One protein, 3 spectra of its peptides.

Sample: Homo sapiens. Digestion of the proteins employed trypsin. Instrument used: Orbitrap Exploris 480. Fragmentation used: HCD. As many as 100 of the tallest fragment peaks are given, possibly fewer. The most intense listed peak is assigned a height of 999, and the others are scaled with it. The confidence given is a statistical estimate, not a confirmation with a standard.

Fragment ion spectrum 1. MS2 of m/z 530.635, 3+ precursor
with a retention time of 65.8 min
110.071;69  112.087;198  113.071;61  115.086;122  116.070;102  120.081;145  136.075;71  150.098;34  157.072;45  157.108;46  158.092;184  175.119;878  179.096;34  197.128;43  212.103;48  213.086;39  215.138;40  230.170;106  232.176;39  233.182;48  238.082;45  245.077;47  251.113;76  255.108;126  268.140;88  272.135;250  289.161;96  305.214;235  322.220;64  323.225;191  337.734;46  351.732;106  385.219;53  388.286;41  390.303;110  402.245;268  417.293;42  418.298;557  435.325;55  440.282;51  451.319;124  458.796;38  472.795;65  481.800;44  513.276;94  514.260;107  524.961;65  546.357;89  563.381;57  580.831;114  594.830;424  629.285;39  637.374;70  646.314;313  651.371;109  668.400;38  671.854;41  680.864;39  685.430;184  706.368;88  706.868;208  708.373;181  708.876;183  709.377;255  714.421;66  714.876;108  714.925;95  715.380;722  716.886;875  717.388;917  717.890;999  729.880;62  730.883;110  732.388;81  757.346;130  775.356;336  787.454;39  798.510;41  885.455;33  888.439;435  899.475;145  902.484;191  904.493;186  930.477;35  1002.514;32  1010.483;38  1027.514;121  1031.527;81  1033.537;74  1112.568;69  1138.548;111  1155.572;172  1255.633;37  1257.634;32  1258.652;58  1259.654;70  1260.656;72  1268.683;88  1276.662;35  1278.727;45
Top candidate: (+304.21)-LQRLEDELNR - confident
Explained peaks:
- 112.087: immonium R-NH3
- 157.108: y1-H2O
- 158.092: y1-NH3
- 175.119: y1
- 272.135: y2-NH3
- 289.161: y2
- 305.214: intact tag
- 351.732: b3++
- 385.219: y3-NH3
- 390.303: a1
- 402.245: y3
- 418.298: b1
- 472.795: b5++
- 513.276: y4-H2O
- 514.260: y4-NH3
- 524.961: precursor-NH3+++
- 546.357: b2
- 594.830: b7++
- 629.285: y5-NH3
- 646.314: y5
- 651.371: b8++
- 685.430: b3-NH3
- 757.346: y6-H2O
- 775.356: y6
- 798.510: b4-NH3
- 888.439: y7
- 1027.514: y8-NH3
- 1155.572: y9-NH3

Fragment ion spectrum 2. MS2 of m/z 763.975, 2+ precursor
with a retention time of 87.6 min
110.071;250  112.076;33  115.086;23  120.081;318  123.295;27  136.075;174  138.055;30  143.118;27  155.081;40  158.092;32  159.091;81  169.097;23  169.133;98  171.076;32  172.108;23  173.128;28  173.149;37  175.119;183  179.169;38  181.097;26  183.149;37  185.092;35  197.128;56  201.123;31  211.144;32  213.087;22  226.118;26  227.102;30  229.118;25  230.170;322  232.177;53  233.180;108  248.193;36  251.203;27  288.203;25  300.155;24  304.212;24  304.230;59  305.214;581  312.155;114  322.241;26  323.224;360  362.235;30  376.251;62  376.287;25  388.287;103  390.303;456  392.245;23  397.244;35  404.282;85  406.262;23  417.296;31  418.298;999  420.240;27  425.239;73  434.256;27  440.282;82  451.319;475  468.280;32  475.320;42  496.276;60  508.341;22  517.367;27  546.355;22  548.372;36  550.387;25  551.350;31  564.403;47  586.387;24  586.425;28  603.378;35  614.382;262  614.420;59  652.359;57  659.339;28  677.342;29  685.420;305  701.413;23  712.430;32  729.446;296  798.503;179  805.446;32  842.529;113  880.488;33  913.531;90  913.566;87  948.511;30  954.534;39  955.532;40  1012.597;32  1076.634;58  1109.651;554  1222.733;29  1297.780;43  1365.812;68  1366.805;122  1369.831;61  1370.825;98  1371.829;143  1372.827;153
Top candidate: (+304.21)-LPVDIAYK(+304.21) - confident
Explained peaks:
- 136.075: immonium Y
- 169.133: PV-CO internal
- 197.128: PV internal
- 201.123: DI-CO internal
- 229.118: DI internal
- 300.155: DIA internal
- 305.214: intact tag
- 312.155: PVD internal
- 390.303: a1
- 418.298: b1
- 425.239: PVDI internal
- 451.319: y1
- 496.276: PVDIA internal
- 586.425: a3
- 614.382: y2
- 614.420: b3
- 659.339: PVDIAY internal
- 685.420: y3
- 729.446: b4
- 798.503: y4
- 842.529: b5
- 913.531: y5
- 913.566: b6
- 1012.597: y6
- 1076.634: b7
- 1109.651: y7

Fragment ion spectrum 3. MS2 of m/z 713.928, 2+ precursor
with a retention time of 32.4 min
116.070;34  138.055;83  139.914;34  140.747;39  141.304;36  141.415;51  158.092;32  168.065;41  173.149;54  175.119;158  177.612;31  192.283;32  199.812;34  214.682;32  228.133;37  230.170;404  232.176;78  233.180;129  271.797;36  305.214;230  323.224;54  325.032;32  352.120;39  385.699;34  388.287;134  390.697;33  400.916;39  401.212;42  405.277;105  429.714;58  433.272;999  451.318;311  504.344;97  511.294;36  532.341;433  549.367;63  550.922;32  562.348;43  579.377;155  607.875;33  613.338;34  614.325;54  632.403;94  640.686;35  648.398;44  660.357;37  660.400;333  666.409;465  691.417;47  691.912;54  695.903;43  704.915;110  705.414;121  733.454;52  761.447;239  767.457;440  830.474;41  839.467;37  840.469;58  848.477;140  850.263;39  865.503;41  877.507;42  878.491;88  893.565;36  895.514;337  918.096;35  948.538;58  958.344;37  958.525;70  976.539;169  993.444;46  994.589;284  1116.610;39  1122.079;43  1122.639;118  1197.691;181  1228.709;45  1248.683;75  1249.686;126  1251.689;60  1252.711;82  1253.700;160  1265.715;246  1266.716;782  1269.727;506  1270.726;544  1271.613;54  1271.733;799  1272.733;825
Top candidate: (+304.21)-QVQTSQK(+304.21) - confident
Explained peaks:
- 228.133: VQ internal
- 305.214: intact tag
- 405.277: a1
- 433.272: b1
- 451.318: y1
- 504.344: a2
- 532.341: b2
- 562.348: y2-NH3
- 579.377: y2
- 632.403: a3
- 648.398: y3-H2O
- 660.400: b3
- 666.409: y3
- 704.915: precursor-H2O++
- 705.414: precursor-NH3++
- 733.454: a4
- 761.447: b4
- 767.457: y4
- 830.474: b5-H2O
- 848.477: b5
- 877.507: y5-H2O
- 878.491: y5-NH3
- 895.514: y5
- 948.538: a6
- 958.525: b6-H2O
- 976.539: b6
- 994.589: y6

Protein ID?
Desmoplakin (DSP, P15924).